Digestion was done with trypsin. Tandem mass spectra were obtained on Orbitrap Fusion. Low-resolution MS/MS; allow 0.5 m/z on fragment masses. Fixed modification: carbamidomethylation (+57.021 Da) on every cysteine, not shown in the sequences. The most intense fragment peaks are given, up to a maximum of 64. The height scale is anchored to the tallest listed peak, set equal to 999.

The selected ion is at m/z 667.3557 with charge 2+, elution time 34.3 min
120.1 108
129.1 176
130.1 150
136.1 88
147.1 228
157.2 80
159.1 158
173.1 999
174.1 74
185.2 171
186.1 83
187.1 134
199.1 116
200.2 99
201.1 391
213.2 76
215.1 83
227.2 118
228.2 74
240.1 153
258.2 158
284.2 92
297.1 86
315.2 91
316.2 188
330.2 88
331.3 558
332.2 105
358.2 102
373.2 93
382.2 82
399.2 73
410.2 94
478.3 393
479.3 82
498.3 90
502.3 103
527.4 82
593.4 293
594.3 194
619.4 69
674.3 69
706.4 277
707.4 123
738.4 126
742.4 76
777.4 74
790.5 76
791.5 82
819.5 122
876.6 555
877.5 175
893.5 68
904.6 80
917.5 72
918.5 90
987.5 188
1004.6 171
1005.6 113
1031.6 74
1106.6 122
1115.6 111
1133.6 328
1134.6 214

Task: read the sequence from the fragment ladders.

The uncharged mass of the precursor at m/z 667.3557 (2+) is 1332.697 Da.

Reading the y ions from the C-terminus, with water plus a proton (19.018) as the start:
y1 147.1: +128.1 = K/Q
y3 331.3: +184.2 = tentatively A + L/I, or P + S, order unknown
y4 478.3: +147.0 = F
y5 593.4: +115.1 = D
y6 706.4: +113.0 = L/I
y7 819.5: +113.1 = L/I
y8 876.6: +57.1 = G
y9 1004.6: +128.0 = K/Q
y10 1133.6: +129.0 = E
Remaining mass between the last y ion and MH+: 200.1 = tentatively A + E, or L/I + S, or T + V, order unknown

Stepping through the b ions from the N-terminus, beginning from a proton (1.007):
b2 201.1: +200.1 = tentatively A + E, or L/I + S, or T + V, order unknown
b3 330.2: +129.1 = E

Partial sequence: [200.1 Da]E(K/Q)GLLDF[184.2 Da](K/Q). Leu and Ile weigh the same, so both are written L.

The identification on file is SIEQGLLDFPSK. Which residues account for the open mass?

- SI: calculated 200.116, observed 200.1
- PS: calculated 184.085, observed 184.2
Its calculated mass is 1332.693 Da, and the precursor gives 1332.697.

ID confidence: near certain, 99%
Peaks accounted for: imm. F = 120.1; y1-H2O = 129.1; y1 = 147.1; a2 = 173.1; b2 = 201.1; b3 = 330.2; y3 = 331.3; y7++ = 410.2; y4 = 478.3; y4 M+1 = 479.3; b5-NH3 = 498.3; y5 = 593.4; y6 = 706.4; y6 M+1 = 707.4; y7 = 819.5; y8 = 876.6; y8 M+1 = 877.5; y9-NH3 = 987.5; y9 = 1004.6; y9 M+1 = 1005.6; y10-H2O = 1115.6; y10 = 1133.6; y10 M+1 = 1134.6